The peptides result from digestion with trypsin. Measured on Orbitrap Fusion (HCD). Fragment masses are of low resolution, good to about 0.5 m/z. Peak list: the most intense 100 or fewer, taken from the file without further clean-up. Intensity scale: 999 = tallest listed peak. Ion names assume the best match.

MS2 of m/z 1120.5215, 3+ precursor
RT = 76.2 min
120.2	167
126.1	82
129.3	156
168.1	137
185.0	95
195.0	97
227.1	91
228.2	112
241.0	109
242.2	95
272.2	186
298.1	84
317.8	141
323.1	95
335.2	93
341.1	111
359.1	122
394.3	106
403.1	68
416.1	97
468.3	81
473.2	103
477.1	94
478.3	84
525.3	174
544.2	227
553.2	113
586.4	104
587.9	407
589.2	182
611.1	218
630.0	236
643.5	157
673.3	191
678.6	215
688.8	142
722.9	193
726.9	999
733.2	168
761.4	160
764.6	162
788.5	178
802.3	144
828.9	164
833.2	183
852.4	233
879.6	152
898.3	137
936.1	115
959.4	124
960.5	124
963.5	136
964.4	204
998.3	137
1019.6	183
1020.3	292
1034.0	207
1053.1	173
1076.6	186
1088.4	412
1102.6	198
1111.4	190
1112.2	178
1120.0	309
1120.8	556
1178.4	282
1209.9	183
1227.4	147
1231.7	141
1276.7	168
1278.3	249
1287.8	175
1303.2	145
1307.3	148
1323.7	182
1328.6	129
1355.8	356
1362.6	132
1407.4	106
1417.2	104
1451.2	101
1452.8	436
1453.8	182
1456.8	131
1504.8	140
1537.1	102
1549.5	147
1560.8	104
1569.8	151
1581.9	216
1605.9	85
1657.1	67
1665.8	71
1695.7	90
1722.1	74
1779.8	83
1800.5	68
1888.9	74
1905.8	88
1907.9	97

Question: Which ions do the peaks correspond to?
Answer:
m/z 586.4: y5
m/z 394.3: y7++
m/z 1355.8: y12
m/z 678.6: y12++
m/z 1452.8: y13
m/z 726.9: y13++
m/z 1581.9: y14
m/z 1695.7: y15
m/z 963.5: b8
m/z 1076.6: b9
m/z 1276.7: b11
m/z 833.2: b15++
m/z 1907.9: b17
m/z 1278.3: b23-H2O++
m/z 129.3: a1
m/z 272.2: y2 or b2
m/z 473.2: b4 or y4
m/z 630.0: y11++ or b11-H2O++
m/z 120.2: F immonium
m/z 1453.8: y13 isotope

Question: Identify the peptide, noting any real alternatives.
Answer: RDNSDFDLLTVSETANEPPQDEVNSLNSPR
Conf.: confident

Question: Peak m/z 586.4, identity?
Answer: The peak at m/z 586.4 belongs to y5, i.e. the last 5 residues (LNSPR), charge 1+.